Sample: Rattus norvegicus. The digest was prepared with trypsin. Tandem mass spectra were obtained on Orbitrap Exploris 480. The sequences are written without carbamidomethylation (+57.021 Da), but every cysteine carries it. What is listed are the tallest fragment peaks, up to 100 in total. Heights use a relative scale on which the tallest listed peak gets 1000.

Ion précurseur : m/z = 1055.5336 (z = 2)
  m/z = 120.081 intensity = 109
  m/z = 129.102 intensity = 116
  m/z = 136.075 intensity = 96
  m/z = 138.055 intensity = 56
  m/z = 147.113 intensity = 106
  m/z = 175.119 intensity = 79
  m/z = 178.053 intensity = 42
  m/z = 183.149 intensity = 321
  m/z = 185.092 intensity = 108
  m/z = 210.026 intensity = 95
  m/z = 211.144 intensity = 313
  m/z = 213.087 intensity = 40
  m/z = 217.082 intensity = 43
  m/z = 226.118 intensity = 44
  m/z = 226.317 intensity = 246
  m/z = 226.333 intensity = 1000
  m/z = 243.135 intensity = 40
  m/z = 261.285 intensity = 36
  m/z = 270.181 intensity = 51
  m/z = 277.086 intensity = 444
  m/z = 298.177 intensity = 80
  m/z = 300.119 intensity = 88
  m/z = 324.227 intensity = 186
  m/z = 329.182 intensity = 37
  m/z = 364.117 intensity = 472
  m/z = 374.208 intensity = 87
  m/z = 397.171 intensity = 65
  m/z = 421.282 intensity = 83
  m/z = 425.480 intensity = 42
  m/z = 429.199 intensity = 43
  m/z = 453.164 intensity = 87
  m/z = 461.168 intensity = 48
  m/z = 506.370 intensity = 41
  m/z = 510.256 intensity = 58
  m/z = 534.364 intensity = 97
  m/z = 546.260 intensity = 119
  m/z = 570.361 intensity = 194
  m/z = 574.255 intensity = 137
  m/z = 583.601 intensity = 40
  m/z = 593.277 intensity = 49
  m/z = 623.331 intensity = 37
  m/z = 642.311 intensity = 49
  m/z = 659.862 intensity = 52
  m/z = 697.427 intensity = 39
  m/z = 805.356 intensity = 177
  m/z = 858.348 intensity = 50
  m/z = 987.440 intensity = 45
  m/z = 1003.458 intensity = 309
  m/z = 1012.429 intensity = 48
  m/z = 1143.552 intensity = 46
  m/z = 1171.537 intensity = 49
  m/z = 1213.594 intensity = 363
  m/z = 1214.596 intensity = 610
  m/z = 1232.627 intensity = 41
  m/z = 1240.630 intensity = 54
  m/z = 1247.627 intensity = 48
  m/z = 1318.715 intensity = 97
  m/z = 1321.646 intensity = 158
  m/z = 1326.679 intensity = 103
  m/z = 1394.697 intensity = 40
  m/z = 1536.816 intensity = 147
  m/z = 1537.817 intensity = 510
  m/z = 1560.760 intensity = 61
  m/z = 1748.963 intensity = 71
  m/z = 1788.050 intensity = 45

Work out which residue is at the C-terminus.
Lysine [K].

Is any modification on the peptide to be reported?
Yes, modified as follows: oxidation on M1.

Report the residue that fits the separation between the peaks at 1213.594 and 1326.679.
The difference is 113.085, which corresponds to leucine or isoleucine (L/I), residue mass 113.084.

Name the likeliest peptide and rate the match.
M[+15.9949]ESPIPILPLPTPDSETEK (very strong)

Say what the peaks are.
129.102 = y1-H2O, 147.113 = y1, 213.087 = b2-CH4SO, 277.086 = b2, 298.177 = internal SPI, 300.119 = b3-CH4SO, 324.227 = internal IPI, 364.117 = b3, 397.171 = b4-CH4SO, 421.282 = internal PIPI, 461.168 = b4, 510.256 = b5-CH4SO, 534.364 = internal PIPIL, 546.260 = a5, 574.255 = b5, 593.277 = y5, 805.356 = y7, 1003.458 = y9, 1213.594 = y11, 1326.679 = y12, 1536.816 = y14

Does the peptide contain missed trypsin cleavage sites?
No, none.

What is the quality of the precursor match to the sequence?
Since the calculated m/z is 1055.5348, the error works out to -1.2 ppm.

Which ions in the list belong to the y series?
y1, y5, y7, y9, y11, y12 and y14.